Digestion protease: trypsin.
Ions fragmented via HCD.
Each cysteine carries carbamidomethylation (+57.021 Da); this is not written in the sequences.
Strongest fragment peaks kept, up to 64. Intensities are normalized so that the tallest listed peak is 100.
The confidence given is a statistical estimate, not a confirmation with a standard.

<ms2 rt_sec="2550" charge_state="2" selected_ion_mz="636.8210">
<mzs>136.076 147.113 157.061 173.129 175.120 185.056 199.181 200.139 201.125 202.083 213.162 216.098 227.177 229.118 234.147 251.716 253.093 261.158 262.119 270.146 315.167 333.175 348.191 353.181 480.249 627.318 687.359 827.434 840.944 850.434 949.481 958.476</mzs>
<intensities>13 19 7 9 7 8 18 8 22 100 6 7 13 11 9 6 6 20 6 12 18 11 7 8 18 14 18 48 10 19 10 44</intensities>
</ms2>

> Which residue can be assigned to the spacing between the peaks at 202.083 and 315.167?
Observed difference: 113.084. Matching residue: leucine or isoleucine (L/I). Residue mass: 113.084.

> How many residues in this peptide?
Number of residues: 11.

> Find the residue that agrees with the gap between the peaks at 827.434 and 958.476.
Here the gap is 131.042, a match for methionine (M) with its residue mass of 131.040.

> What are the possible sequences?
SNIMSLFFGEK
Est. probability: 99%

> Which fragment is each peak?
147.11: y1
173.13: SL-CO internal
185.06: b2-NH3
201.13: SL internal
202.08: b2
315.17: b3
333.18: y3
348.19: SLF internal
480.25: y4
627.32: y5
827.43: y7
958.48: y8

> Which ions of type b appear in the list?
b2 and b3.

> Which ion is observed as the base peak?
m/z 202.083 is labelled b2, which refers to the first 2 residues (SN), charge 1+.